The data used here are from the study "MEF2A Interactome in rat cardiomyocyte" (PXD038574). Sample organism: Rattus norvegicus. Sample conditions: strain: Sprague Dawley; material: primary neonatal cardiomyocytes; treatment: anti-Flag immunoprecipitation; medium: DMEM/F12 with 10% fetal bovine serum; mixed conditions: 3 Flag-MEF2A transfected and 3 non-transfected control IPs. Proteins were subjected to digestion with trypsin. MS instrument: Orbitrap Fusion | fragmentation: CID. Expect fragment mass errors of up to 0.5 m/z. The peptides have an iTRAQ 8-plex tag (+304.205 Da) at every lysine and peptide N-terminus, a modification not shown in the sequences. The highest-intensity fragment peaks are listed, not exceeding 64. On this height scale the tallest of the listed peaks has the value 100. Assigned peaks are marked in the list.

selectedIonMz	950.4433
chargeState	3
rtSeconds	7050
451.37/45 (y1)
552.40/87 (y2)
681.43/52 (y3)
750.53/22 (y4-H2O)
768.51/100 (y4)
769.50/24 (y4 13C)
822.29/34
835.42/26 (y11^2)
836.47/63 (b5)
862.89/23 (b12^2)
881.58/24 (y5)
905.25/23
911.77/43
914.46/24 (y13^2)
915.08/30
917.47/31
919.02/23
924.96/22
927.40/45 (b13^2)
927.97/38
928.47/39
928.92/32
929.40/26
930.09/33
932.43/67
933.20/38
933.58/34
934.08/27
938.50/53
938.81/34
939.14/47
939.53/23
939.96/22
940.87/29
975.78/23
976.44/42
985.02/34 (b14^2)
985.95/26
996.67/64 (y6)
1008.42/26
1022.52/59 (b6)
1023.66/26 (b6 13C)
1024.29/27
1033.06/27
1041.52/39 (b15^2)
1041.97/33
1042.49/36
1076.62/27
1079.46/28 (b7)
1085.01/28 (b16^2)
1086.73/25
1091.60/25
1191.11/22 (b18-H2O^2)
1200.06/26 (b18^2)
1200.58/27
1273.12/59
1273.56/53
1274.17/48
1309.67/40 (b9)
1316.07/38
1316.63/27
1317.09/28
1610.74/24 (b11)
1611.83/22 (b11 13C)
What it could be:
#1 TATEEWGTEDWNEDLSETK (99%)
Error: -14.7 ppm
Matched intensity: 41%
Bonds covered: 13 of 18
Order not shown by the fragments: T1-E5, D10-W11